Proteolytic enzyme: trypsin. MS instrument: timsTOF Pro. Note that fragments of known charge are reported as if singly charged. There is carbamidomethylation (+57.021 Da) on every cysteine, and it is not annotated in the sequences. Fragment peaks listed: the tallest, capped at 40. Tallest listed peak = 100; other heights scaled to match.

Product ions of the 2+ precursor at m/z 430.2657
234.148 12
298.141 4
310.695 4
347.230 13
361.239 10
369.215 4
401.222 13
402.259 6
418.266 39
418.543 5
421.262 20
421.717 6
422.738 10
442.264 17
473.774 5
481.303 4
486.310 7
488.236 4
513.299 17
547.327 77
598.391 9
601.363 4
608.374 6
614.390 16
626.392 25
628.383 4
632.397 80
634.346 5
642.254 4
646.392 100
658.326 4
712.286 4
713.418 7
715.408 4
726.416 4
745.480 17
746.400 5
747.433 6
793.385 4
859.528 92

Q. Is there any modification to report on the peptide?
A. Yes. The peptide carries the following: hydroxyisobutyrylation on K4.

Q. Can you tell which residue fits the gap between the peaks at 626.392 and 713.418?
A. The distance between the peaks is 87.026, which fits the residue mass of serine (S), 87.032.

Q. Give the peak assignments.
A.
mz,ion
234.148,y2
347.230,y3
418.266,y4
421.262,prec-H2O^2
442.264,b4
513.299,b5
598.391,a6
608.374,b6-H2O
614.390,y5-H2O
626.392,b6
632.397,y5
713.418,b7
745.480,y6
859.528,prec

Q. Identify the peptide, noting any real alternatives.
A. GGLK[hydroxyisobutyryl]ALSK
Conf.: strong

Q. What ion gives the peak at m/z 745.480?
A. m/z 745.480 is identified as y6, representing the last 6 residues (LKALSK), charge 1+.

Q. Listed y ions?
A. y2, y3, y4, y5 and y6.

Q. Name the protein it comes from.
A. Ras GTPase-activating-like protein IQGAP1 (Iqgap1, Q9JKF1), residues 956 to 963.